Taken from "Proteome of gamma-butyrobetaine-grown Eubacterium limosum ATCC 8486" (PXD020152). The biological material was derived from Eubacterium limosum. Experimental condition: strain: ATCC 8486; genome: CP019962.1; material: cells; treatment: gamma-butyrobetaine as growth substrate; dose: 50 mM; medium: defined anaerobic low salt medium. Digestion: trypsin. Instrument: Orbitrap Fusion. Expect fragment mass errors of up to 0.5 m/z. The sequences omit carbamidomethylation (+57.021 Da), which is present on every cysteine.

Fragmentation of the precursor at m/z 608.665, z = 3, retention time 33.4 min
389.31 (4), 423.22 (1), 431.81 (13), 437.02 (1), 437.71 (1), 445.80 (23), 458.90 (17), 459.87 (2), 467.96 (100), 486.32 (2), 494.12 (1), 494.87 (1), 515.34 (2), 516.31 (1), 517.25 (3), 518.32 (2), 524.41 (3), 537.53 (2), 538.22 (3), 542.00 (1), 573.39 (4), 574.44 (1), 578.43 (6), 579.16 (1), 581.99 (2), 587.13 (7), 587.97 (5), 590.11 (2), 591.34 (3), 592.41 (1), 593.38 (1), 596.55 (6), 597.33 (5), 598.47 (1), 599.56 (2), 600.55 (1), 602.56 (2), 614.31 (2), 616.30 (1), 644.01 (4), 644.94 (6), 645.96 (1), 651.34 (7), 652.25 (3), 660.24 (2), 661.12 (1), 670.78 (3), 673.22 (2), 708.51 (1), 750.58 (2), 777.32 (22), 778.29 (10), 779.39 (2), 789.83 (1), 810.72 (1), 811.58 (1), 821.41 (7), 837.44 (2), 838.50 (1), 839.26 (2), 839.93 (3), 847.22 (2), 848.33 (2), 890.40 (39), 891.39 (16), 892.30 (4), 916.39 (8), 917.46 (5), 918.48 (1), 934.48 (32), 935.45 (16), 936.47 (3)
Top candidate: KDQLEYIPSVIEYVK [almost certain]
Backbone bonds with an ion: 6 of 14
Order taken from the database: K1-E5, S9-V10, E12-K15
What each peak is:
b(7)++	445.80
y(8)-H2O++	458.90
y(8)++	467.96
y(9)++	524.41
y(4)	538.22
b(5)	614.31
b(11)++	644.01
y(5)	651.34
y(5) 13C	652.25
b(6)	777.32
b(6) 13C	778.29
y(7)	837.44
y(7) 13C	838.50
b(7)	890.40
b(7) 13C	891.39
y(8)-H2O	916.39
y(8)-H2O 13C	917.46
y(8)	934.48
y(8) 13C	935.45